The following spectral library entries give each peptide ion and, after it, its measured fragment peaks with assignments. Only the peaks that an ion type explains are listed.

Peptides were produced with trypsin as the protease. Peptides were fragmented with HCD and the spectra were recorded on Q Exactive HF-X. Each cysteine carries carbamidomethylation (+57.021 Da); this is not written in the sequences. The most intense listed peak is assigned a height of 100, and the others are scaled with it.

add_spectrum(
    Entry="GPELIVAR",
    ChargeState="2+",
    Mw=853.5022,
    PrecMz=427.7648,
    moz=np.array([102.057,127.088,155.084,158.095,175.121,284.128,345.229,458.314,571.400,700.445]),
    ab=np.array([24.94,81.49,78.75,32.63,75.64,63.04,50.57,100.00,83.76,66.09]),
    assignment=["imm(E)","a2","b2","y1-NH3","y1","b3","y3","y4","y5","y6"]
)
Probability: 99%

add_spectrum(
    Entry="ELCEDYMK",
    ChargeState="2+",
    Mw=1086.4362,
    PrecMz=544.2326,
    moz=np.array([102.057,129.104,130.088,133.045,136.077,147.115,215.142,225.126,278.157,385.159,423.163,441.225,556.247,667.285,685.297,845.327]),
    ab=np.array([14.93,73.17,51.65,44.24,59.63,100.00,51.16,11.17,17.06,17.82,15.03,13.92,30.82,11.04,23.40,40.34]),
    assignment=["a1","y1-H2O","y1-NH3","imm(C(cam))","imm(Y)","y1","a2","b2-H2O","y2","b3-H2O","y6(2+)","y3","y4","y5-H2O","y5","y6"]
)
Probability: 99%